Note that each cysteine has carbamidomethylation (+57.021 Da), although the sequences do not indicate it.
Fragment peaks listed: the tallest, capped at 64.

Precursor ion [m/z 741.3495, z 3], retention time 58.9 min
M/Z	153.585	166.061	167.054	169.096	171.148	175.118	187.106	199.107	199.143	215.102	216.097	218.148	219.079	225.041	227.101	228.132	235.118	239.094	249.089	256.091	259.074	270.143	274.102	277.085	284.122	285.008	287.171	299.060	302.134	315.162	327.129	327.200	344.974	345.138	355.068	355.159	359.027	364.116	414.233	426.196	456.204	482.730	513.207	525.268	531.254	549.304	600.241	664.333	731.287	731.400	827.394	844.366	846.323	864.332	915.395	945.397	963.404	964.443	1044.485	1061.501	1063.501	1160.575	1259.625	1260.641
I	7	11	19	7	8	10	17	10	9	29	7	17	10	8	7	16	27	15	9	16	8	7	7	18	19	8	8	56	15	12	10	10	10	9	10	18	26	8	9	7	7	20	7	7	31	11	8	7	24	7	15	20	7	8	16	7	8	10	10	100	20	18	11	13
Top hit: VDSAM(ox)ESGAVVVPHYDSMIAK
Assignment confidence: 99%
Runners-up: none in contention
Modifications: oxidation on M5 | Calculated monoisotopic mass: 2221.0395 Da | Mass error: -5.8 ppm | Backbone bonds with an ion: 11 of 20 | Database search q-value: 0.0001 | From protein: Biotin carboxylase (accC, A0A0K2GCB2) | Location: 367-387 | Neutral mass: 2221.027 Da
Marked peaks:
ion	m/z
int(VV-CO)	171.15
a2	187.11
int(VV)	199.14
b2	215.10
int(SGA)	216.10
y2	218.15
int(AM(ox))	219.08
int(GAV)	228.13
int(PH)	235.12
int(M(ox)E-CO)	249.09
int(DSA-H2O)	256.09
int(M(ox)E-H2O)	259.07
int(DSA)	274.10
int(M(ox)E)	277.09
b3-H2O	284.12
b3	302.13
int(SGAV)	315.16
int(GAVV)	327.20
int(ESGA)	345.14
b4-H2O	355.16
int(M(ox)ES)	364.12
b5-CH4SO	456.20
y8++	482.73
int(PHYD)	513.21
y9++	531.25
y5	549.30
int(PHYDS)	600.24
y6	664.33
y7	827.39
b9-H2O	846.32
b9	864.33
b10-H2O	945.40
b10	963.40
y8	964.44
y9-NH3	1044.49
y9	1061.50
y10	1160.58
y11	1259.63

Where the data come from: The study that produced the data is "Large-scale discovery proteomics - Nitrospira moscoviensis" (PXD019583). The sample was obtained from Nitrospira moscoviensis. The proteins were cleaved with trypsin. The spectra were recorded on Q Exactive.